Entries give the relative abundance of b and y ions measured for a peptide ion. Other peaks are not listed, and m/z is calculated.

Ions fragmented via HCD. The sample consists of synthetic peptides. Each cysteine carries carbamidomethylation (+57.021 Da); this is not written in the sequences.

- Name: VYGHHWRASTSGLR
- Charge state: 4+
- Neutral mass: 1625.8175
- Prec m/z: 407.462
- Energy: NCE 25
n m/e Abundance Annotation
1 175.119 2 y1
2 216.632 1 y4 2+
3 263.139 1 b2
4 288.203 1 y2
5 345.224 2 y3
6 390.876 6 y10 3+
7 424.241 2 y8 2+
8 432.257 2 y4
9 436.562 18 y11 3+
10 455.569 29 y12 3+
11 457.219 1 b4
12 504.252 9 b8 2+
13 509.924 100 y13 3+
14 517.281 18 y9 2+
15 533.304 1 y5
16 547.768 1 b9 2+
17 585.810 33 y10 2+
18 598.291 1 b10 2+
19 620.336 1 y6
20 654.339 2 y11 2+
21 682.850 4 y12 2+
22 691.373 1 y7
23 1033.554 1 y9

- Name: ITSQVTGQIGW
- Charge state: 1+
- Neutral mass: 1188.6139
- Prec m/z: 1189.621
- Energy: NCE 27
n m/e Abundance Annotation
1 205.097 3 y1
2 215.139 7 b2
3 262.119 5 y2
4 375.203 14 y3
5 430.230 19 b4
6 503.261 6 y4
7 529.298 42 b5
8 560.283 5 y5
9 630.346 20 b6
10 661.330 30 y6
11 687.367 16 b7
12 760.399 12 y7
13 815.426 100 b8
14 888.457 4 y8
15 928.510 72 b9
16 975.489 4 y9
17 985.531 14 b10

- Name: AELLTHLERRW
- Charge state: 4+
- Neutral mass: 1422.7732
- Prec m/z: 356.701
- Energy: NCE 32
n m/e Abundance Annotation
1 201.087 13 b2
2 205.097 2 y1
3 259.153 5 y3 2+
4 299.500 7 y6 3+
5 323.675 3 y4 2+
6 333.182 6 y7 3+
7 333.184 6 b6 2+
8 361.198 5 y2
9 370.877 1 y8 3+
10 380.217 18 y5 2+
11 407.235 4 b10 3+
12 448.746 39 y6 2+
13 499.270 100 y7 2+
14 517.299 11 y3
15 555.812 78 y8 2+
16 612.354 5 y9 2+
17 646.342 2 y4
18 759.426 2 y5